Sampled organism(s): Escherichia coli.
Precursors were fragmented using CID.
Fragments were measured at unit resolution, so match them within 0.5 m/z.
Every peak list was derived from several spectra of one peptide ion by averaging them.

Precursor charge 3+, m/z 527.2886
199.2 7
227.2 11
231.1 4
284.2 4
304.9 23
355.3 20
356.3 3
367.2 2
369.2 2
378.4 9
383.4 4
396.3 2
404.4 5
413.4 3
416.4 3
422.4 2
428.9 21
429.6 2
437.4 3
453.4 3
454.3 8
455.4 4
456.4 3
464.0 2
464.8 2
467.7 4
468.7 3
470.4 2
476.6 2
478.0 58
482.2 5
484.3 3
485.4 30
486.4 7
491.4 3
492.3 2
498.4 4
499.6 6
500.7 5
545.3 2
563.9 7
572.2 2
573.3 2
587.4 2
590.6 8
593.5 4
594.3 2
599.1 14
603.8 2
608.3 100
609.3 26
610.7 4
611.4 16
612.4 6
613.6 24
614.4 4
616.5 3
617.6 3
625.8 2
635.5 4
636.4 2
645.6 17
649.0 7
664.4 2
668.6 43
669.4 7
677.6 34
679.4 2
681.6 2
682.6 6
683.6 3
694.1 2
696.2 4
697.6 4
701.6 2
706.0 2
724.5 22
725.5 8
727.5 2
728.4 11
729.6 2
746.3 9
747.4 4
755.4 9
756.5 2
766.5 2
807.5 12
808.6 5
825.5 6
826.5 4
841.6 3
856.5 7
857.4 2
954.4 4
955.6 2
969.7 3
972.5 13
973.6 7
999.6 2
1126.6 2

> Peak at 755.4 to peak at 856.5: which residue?
A residue mass of 101.0, that of threonine (T), matches the observed gap of 101.1.

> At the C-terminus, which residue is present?
A (alanine).

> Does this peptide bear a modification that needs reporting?
Yes, namely oxidation on M9.

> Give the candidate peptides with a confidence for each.
LIGVDILTM[Oxidation]PGVAGHA
Match confidence: near certain, 99%

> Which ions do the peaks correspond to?
a2 at 199.2, b2 or y2 at 227.2, y7(2+) at 304.9, y4 or a4 at 355.3, y8(2+) at 378.4, b4 at 383.4, y9(2+) at 428.9, y5 at 454.3, b9-H2O(2+) at 478.0, y10(2+) at 485.4, b5 at 498.4, y12(2+) at 599.1, y7 at 608.3, y7+i at 609.3, b6 at 611.4, b6+i at 612.4, b12(2+) at 613.6, b14-H2O(2+) or y14-H2O(2+) at 668.6, b14(2+) or y14(2+) at 677.6, b7 at 724.5, b7+i at 725.5, b15(2+) at 746.3, y8 at 755.4, y8+i at 756.5, b8-H2O at 807.5, b8-H2O+i at 808.6, b8 at 825.5, b8+i at 826.5, y9 at 856.5, y9+i at 857.4, b9 at 972.5, b9+i at 973.6, b11 at 1126.6

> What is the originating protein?
UPF0301 protein YqgE (yqgE, P0A8W5), residues 172 to 187.

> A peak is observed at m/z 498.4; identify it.
Peak at m/z 498.4, assigned b5: the first 5 residues (LIGVD), charge 1+.